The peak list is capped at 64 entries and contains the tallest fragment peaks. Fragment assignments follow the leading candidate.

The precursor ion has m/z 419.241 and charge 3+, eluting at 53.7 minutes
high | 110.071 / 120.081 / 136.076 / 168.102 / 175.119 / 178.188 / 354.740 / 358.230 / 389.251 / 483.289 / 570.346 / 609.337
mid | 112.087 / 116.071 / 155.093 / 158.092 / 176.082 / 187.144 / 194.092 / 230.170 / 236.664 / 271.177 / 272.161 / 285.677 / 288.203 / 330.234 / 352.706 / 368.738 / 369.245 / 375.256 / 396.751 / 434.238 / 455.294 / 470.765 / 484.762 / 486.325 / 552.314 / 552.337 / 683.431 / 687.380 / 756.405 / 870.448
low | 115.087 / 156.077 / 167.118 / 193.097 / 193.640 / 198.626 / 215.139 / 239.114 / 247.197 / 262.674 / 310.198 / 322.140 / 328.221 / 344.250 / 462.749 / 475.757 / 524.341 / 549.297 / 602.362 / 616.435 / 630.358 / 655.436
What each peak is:
175.119	y1 +R
288.203	y2 +L
389.251	y3 +T
552.314	y4 +Y
609.337	y5 +G
756.405	y6 +F
870.448	y7 +N
193.640	b1++ +[+229.1629]-R
352.706	b4++ +NFG
434.238	b5++ +Y
484.762	b6++ +T
158.092	y1-NH3
271.177	y2-NH3
483.289	b2-NH3
630.358	b3-NH3
687.380	b4-NH3
475.757	b6-H2O++
322.140	GYT internal
112.087	immonium R-NH3
120.081	immonium F
136.076	immonium Y
230.170	intact tag
Assignment: [+229.1629]-RNFGYTLR
Confidence: 0.99
Modifications: a TMT 6/10/11-plex tag on the N-terminus
Monoisotopic mass: 1254.7036 Da
Backbone bonds with an ion: 7 of 7
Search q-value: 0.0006
Protein match: Heparin cofactor 2 (SERPIND1, P05546)
Protein positions: 212-219
Neutral mass: 1254.701 Da
Order not shown by the fragments: none

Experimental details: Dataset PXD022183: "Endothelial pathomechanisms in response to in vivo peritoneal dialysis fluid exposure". Source organism: Homo sapiens. The sample was digested using trypsin. The spectra come from Q Exactive, and fragmentation was by HCD.